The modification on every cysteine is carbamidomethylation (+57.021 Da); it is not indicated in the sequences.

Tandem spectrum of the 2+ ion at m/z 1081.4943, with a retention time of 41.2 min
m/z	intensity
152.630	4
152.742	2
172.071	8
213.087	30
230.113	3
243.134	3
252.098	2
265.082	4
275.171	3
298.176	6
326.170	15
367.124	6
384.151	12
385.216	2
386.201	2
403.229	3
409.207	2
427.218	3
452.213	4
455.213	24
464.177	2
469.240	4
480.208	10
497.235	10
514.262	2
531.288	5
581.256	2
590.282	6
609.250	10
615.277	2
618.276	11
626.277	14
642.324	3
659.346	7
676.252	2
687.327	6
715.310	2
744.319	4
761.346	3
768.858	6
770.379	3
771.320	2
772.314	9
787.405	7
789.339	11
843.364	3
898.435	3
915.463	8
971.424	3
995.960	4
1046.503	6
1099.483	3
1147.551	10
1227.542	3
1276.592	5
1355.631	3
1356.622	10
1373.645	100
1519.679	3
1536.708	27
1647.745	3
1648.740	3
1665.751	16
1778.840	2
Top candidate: GNPDIEYPETMQQQQQQK (confidence 99%)
Intensity explained: 88% | Bond coverage: 14 of 17 | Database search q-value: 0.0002 | Organism: Glycine max | Precursor neutral mass: 2160.974 Da | Termini: one end was not made by the enzyme | Residues the ladder does not order: G1-N2, P3-D4, Q17-K18
Ion assignments:
y2: 275.171
y3: 403.229
y4: 531.288
y5: 659.346
y6: 787.405
y7: 915.463
y8: 1046.503
y9: 1147.551
y10: 1276.592
y11: 1373.645
y11^2+: 687.327
y12: 1536.708
y12^2+: 768.858
y13: 1665.751
y14: 1778.840
y16^2+: 995.960
b2: 172.071
b4: 384.151
b5: 497.235
b6: 626.277
b7: 789.339
y3-H2O: 385.216
y3-NH3: 386.201
y4-NH3: 514.262
y5-NH3: 642.324
y6-NH3: 770.379
y7-NH3: 898.435
y11-H2O: 1355.631
y11-NH3: 1356.622
y12-NH3: 1519.679
y13-H2O: 1647.745
b3-NH3: 252.098
b4-NH3: 367.124
b5-NH3: 480.208
b6-NH3: 609.250
b7-NH3: 772.314
a5: 469.240
a7: 761.346
PD internal: 213.087
IE internal: 243.134
PDI internal: 326.170
PDIE internal: 455.213
PDIEY internal: 618.276
PETMQQ internal: 715.310
y13-H2O 13C: 1648.740

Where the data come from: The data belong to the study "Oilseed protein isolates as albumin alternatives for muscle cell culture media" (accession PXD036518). Experimental condition: organism: Glycine max; material: soybean protein isolate; extract: alkaline extraction, acid precipitation, soluble at pH 7.2, ultrafiltration 3 kDa. Proteins were subjected to digestion with trypsin. MS instrument: Orbitrap Exploris 480 | fragmentation: HCD.